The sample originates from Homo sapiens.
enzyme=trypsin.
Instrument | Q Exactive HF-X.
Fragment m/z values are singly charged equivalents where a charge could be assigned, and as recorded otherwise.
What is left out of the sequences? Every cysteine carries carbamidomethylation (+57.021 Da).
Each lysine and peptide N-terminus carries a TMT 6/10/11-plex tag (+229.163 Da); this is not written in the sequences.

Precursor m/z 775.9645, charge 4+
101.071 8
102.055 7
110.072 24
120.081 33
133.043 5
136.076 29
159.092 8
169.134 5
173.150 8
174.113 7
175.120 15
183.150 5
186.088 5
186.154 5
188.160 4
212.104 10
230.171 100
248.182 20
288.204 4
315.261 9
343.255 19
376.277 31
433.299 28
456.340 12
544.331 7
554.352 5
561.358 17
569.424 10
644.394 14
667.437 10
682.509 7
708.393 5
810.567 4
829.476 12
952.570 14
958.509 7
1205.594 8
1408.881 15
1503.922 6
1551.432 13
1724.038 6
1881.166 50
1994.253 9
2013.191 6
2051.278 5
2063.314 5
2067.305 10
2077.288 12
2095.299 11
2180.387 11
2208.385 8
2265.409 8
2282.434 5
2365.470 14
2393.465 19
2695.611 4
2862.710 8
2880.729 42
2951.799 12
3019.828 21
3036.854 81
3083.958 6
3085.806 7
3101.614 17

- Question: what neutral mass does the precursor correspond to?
  3099.829 Da [(m/z − 1.00728) × 4].

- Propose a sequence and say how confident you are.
  LLLLAGVDRLDKDLTIGQM(ox)QGK [99%]

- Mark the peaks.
  101.071  Q immonium
230.171  intact tag
315.261  a1
343.255  b1
376.277  y1
433.299  y2
456.340  b2
544.331  y3-NH3
561.358  y3
569.424  b3
644.394  y4-CH4SO
682.509  b4
708.393  y4
810.567  b6
829.476  y6-CH4SO
1408.881  b11
1881.166  b13
1994.253  b14
2013.191  y14-CH4SO
2067.305  a15
2077.288  b15-H2O
2095.299  b15
2180.387  a16
2208.385  b16
2265.409  b17
2365.470  a18
2393.465  b18

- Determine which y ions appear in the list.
  y1, y2, y3 and y4.